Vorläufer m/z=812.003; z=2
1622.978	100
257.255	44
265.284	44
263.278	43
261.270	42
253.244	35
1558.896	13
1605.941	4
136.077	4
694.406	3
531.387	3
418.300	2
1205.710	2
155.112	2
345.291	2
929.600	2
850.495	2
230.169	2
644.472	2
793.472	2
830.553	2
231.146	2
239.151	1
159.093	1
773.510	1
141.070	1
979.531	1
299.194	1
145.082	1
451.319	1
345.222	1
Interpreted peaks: 418.300 is b1, 451.319 is y1, 531.387 is b2, 644.472 is b3, 694.406 is y3, 773.510 is b4, 793.472 is y4, 850.495 is y5, 929.600 is b6, 979.531 is y6, 1205.710 is y8
Match: (+304.21)-LLLEGVENK(+304.21), 90%
Modified residues: a TMTpro tag on the N-terminus and a TMTpro tag on K9
Theoretical neutral mass: 1621.9900 Da
Matched intensity: 6%
Residues whose order the peaks leave open: E7-N8

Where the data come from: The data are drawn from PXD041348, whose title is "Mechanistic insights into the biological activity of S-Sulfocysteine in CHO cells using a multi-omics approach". Derived from Cricetulus griseus. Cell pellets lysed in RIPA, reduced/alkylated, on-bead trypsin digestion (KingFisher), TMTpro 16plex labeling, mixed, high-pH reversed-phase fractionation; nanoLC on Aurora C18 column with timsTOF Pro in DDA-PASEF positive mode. The sample: run type: fraction series; strain: CHO-K1 GS; material: cells; extract: tryptic peptides, high pH reversed-phase fraction; fraction: fraction 3. Digested with trypsin. The instrument was timsTOF Pro.